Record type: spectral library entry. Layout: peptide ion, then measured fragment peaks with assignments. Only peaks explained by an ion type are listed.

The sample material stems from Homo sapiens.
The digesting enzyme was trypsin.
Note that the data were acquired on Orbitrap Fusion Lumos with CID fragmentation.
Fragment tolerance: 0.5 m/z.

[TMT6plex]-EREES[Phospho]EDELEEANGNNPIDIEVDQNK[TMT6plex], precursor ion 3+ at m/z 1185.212
(618.35,561) <y3>
(729.49,186) <b10-H3PO4 2+>
(733.30,299) <y4>
(794.00,220) <b11-H3PO4 2+>
(832.32,272) <y5>
(886.69,560) <b13-H3PO4 2+>
(935.51,287) <b13 2+ or y15 2+>
(961.26,653) <y6>
(971.77,271) <b15-H3PO4 2+>
(1029.42,391) <b16-H3PO4 2+>
(1069.23,402) <b6>
(1074.33,704) <y7>
(1077.94,703) <b16 2+>
(1086.40,294) <b7-H3PO4>
(1121.07,269) <y18 2+>
(1126.42,281) <b17 2+>
(1183.17,257) <b18 2+>
(1191.68,367) <b19-H3PO4 2+>
(1215.42,210) <b8-H3PO4>
(1240.76,1000) <b19 2+>
(1297.52,185) <b20 2+>
(1312.44,247) <b21-H3PO4 2+>
(1361.79,255) <b21 2+>
(1381.65,231) <y10-H2O>
(1399.65,391) <y10>
(1400.67,374) <y10 iso1>
(1469.02,503) <b23 2+>
(1684.88,481) <y13>
(1685.81,197) <y13 iso1>
Match confidence: high

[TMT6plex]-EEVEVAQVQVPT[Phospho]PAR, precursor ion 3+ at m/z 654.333
(228.12,48) <y2-H2O>
(343.20,112) <y3>
(408.24,130) <b5 2+>
(424.80,42) <y7 2+>
(443.65,431) <b6 2+>
(507.86,343) <b7 2+>
(523.23,951) <y5-H3PO4>
(524.39,170) <y5-H3PO4 iso1>
(538.15,88) <y9 2+>
(557.30,1000) <b8 2+>
(604.17,52) <y5-NH3>
(670.89,988) <b10 2+>
(716.27,127) <b4>
(720.17,276) <y6>
(721.14,48) <y6 iso1>
(815.46,278) <b5>
(831.36,121) <y7-NH3>
(848.21,215) <y7>
(886.31,120) <b6>
(947.34,59) <y8>
(1014.41,201) <b7>
(1113.42,63) <b8>
Match confidence: high

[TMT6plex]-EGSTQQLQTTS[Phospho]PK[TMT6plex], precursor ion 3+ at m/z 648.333
(371.22,44) <y4 2+>
(376.30,96) <y1>
(421.88,237) <y5 2+ or b6-H2O 2+>
(430.87,177) <b6 2+>
(473.36,877) <y2>
(474.39,187) <y2 iso1>
(485.94,108) <y6 2+>
(487.45,457) <b7 2+>
(551.52,181) <b8 2+>
(592.82,158) <b9-H2O 2+>
(601.90,1000) <b9 2+>
(606.43,55) <y8 2+>
(640.21,284) <y3>
(641.25,51) <y3 iso1>
(726.74,135) <b11-H2O 2+>
(732.33,80) <b5>
(733.33,42) <b5 iso1>
(741.31,151) <y4>
(742.38,50) <y4 iso1>
(842.34,161) <y5>
(843.46,93) <y5 iso1>
(860.34,193) <b6>
(861.36,96) <b6 iso1>
(953.36,62) <y6-NH3>
(973.45,192) <b7>
(974.43,97) <b7 iso1>
(1101.55,132) <b8>
(1102.56,107) <b8 iso1>
Match confidence: high

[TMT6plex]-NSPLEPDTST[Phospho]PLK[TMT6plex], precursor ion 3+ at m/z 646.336
(293.69,191) <y3 2+>
(335.20,90) <y4-H3PO4 2+>
(376.26,255) <y1>
(378.81,40) <y5-H3PO4 2+>
(427.88,49) <y5 2+>
(431.22,69) <b2>
(478.39,101) <y6 2+>
(489.41,111) <y2>
(533.38,86) <b8-H2O 2+>
(542.27,237) <b8 2+>
(576.92,77) <b9-H2O 2+>
(584.34,852) <y8 2+>
(586.33,361) <y3>
(587.22,60) <y3 iso1>
(599.75,42) <y9-H3PO4 2+>
(669.42,48) <y4-H3PO4>
(767.38,72) <y4>
(770.41,1000) <b5>
(781.38,74) <b12 2+>
(982.40,67) <b7>
(1083.44,74) <b8>
(1253.63,78) <b10-H3PO4>
Match confidence: fairly high
Close rivals: [TMT6plex]-NSPLEPDTS[Phospho]TPLK[TMT6plex] (very low)

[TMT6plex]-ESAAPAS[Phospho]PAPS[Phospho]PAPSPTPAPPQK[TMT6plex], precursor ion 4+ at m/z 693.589
(301.28,87) <y3 2+>
(349.85,1000) <y4 2+>
(376.25,54) <y1>
(433.86,354) <y6 2+>
(504.33,49) <y2>
(560.31,84) <a4>
(588.33,139) <b4>
(601.44,137) <y3>
(602.46,25) <y3 iso1>
(624.98,150) <y10 2+>
(698.39,56) <y4>
(713.33,25) <b13-H3PO4 2+>
(841.19,147) <y14 2+>
(904.47,56) <b17-H3PO4 2+>
(988.52,226) <b19-H3PO4 2+>
(1037.57,148) <b19 2+>
(1091.40,247) <b9>
Match confidence: fairly high

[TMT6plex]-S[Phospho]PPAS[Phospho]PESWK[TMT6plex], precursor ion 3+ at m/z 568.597
(281.75,59) <y2 2+>
(325.33,144) <y3 2+>
(376.32,1000) <y1>
(377.31,68) <y1 iso1>
(397.24,181) <b1>
(414.78,492) <b6-H3PO4 2+>
(429.39,168) <y5-H2O 2+>
(438.38,360) <y5 2+>
(479.26,901) <b7-H3PO4 2+>
(521.67,90) <y6 2+>
(522.76,386) <b8-H3PO4 2+>
(528.23,92) <b7 2+>
(562.32,684) <y2>
(605.33,100) <y9-H3PO4 2+>
(615.82,78) <b9-H3PO4 2+>
(631.44,69) <y3-H2O>
(649.33,657) <y3>
(654.31,39) <y9 2+>
(655.74,614) <b9-H2O 2+>
(662.26,144) <b4>
(664.73,158) <b9 2+>
(731.31,383) <b5-H3PO4>
(760.33,109) <y4-H2O>
(778.45,163) <y4>
(829.22,67) <b5>
(1055.48,142) <b7>
Match confidence: high